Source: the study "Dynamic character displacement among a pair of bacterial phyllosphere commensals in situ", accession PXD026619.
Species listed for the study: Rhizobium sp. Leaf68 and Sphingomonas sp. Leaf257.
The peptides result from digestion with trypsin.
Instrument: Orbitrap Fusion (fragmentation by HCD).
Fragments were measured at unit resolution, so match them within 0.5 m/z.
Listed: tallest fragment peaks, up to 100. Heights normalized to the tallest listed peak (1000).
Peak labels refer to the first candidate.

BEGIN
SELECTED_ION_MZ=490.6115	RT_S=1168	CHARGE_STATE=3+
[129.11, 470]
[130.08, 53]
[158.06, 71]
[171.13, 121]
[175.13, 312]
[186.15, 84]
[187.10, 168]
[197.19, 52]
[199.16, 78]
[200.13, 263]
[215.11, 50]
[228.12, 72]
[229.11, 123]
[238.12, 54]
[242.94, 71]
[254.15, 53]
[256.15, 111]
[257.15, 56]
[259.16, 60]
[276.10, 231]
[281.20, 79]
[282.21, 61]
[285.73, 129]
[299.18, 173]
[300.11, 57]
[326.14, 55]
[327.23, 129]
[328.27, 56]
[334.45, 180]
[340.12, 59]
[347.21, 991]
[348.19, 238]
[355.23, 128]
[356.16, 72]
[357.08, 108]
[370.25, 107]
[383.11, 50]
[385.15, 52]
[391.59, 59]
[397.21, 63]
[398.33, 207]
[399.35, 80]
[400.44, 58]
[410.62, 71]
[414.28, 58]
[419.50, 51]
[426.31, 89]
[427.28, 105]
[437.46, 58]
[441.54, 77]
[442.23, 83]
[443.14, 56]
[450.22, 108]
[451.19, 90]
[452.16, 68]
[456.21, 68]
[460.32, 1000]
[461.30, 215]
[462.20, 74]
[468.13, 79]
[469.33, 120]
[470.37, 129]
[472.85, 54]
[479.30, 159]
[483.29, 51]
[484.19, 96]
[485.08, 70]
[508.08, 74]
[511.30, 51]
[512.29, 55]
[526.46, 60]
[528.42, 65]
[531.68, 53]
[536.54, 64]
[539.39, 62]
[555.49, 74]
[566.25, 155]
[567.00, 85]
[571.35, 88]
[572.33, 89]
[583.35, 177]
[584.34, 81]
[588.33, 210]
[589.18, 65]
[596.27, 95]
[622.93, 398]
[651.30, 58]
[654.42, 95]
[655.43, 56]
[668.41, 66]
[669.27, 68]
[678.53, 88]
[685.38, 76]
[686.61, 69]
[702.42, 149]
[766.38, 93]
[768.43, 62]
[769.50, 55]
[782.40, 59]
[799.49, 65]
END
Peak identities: {"175.13": "y1", "276.10": "y2", "347.21": "y3", "460.32": "y4", "588.33": "y5", "702.42": "y6", "200.13": "b2", "299.18": "b3", "398.33": "b4", "469.33": "b5", "583.35": "b7", "654.42": "b8", "768.43": "b9", "259.16": "y2-NH3", "571.35": "y5-NH3", "685.38": "y6-NH3", "281.20": "b3-H2O", "370.25": "a4", "442.23": "b10++ or y4-H2O", "461.30": "y4 M+1", "584.34": "b7 M+1", "589.18": "y5 M+1"}
Rank 1: AKVVAGGANNQLATR
P(correct): 0.99
PTMs: none
Chemical formula: C61H108N22O20
Error: +1.1 ppm
Backbone bonds with an ion: 12 of 14